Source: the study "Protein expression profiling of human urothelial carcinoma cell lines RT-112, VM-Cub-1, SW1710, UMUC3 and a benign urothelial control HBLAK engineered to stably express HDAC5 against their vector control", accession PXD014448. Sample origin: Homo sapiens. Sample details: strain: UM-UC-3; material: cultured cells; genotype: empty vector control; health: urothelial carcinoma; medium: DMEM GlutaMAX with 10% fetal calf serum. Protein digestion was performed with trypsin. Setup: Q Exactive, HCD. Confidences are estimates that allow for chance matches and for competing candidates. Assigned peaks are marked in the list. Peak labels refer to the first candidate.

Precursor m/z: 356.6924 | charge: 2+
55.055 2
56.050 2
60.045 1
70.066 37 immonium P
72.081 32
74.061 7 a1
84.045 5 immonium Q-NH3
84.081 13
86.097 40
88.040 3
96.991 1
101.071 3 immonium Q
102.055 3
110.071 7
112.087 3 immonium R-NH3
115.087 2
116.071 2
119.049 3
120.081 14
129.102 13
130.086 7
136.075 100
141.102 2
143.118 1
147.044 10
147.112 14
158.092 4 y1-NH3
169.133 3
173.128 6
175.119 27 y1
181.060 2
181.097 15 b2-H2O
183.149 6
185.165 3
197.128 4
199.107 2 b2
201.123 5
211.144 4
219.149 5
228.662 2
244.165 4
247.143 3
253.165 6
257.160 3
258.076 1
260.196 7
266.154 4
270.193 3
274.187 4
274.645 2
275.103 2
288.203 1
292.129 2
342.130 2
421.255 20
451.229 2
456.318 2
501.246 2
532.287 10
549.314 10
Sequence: TPQGPGR 0.70; alternatively something unlisted 0.30
Precursor neutral mass: 711.370 Da